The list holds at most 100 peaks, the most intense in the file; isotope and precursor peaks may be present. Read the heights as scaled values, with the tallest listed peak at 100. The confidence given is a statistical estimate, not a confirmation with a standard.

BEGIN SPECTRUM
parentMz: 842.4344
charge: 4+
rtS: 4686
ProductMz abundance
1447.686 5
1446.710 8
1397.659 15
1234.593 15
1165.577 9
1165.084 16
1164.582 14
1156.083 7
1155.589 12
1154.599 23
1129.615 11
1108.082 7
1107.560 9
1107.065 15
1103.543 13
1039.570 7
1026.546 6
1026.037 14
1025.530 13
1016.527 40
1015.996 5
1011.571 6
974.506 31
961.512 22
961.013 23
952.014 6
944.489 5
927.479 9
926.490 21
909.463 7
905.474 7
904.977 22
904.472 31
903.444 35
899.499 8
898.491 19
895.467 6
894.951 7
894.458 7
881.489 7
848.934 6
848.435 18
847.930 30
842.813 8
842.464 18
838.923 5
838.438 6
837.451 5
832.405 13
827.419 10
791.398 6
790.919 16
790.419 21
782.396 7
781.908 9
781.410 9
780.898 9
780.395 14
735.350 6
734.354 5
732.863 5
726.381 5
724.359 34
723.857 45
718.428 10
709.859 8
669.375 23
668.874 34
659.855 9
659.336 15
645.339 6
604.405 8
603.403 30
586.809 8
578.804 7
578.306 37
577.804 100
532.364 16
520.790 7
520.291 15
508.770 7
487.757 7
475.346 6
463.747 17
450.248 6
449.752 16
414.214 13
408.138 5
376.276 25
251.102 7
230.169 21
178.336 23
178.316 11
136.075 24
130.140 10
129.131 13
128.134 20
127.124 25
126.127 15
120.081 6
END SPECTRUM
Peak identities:
- 126.127: reporter
- 127.124: reporter
- 128.134: reporter
- 129.131: reporter
- 130.140: reporter
- 136.075: imm. Y
- 230.169: cleaved tag
- 376.276: y1
- 408.138: int DYE
- 414.214: b6^2+
- 463.747: b7^2+
- 475.346: y2
- 520.291: b8^2+
- 520.790: b8^2+ isotope
- 532.364: y3
- 577.804: b9^2+
- 578.306: b9^2+ isotope
- 578.804: b9^2+ 2nd isotope
- 603.403: y4
- 604.405: y4 isotope
- 659.336: b10^2+
- 668.874: y10^2+
- 669.375: y10^2+ isotope
- 718.428: y5
- 723.857: b11^2+
- 724.359: b11^2+ isotope
- 726.381: y11^2+
- 780.395: b12^2+
- 780.898: b12^2+ isotope
- 781.410: y12-18^2+
- 781.908: y12-18^2+ isotope
- 790.419: y12^2+
- 790.919: y12^2+ isotope
- 827.419: b6
- 838.923: y13-18^2+
- 847.930: y13^2+
- 848.435: y13^2+ isotope
- 848.934: y13^2+ 2nd isotope
- 881.489: y6
- 894.458: b14^2+
- 898.491: a7
- 899.499: a7 isotope
- 904.472: y14^2+
- 904.977: y14^2+ isotope
- 905.474: y14^2+ 2nd isotope
- 909.463: b7-17
- 926.490: b7
- 952.014: y15-18^2+
- 961.013: y15^2+
- 961.512: y15^2+ isotope
- 1011.571: a8
- 1015.996: b16^2+
- 1016.527: y16-18^2+
- 1025.530: y16^2+
- 1026.037: y16^2+ isotope
- 1026.546: y16^2+ 2nd isotope
- 1039.570: b8
- 1107.065: y17^2+
- 1107.560: y17^2+ isotope
- 1154.599: b9
- 1164.582: y18^2+
- 1165.084: y18^2+ isotope
- 1165.577: y18^2+ 2nd isotope
- 1446.710: b11
Call: [TMT6plex]-RAED[Dehydrated]GSVIDYELIDQDARDLYDAGVK[TMT6plex] [0.50]; alternatively [TMT6plex]-RAEDGS[Dehydrated]VIDYELIDQDARDLYDAGVK[TMT6plex] [0.25]; alternatively [TMT6plex]-RAE[Dehydrated]DGSVIDYELIDQDARDLYDAGVK[TMT6plex] [0.10]
The site of the modification is ambiguous.
Protein match: Annexin A2 (ANXA2, P07355); Residues: 179-204; Organism: Homo sapiens; Observed mass: 3365.708 Da

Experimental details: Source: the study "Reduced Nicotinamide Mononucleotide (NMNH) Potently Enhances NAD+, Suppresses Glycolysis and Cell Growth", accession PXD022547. The sample material stems from Homo sapiens. Conditions of this sample: material: cultured cells. The digest was prepared with trypsin. Fragmentation: HCD; instrument: Orbitrap Fusion Lumos.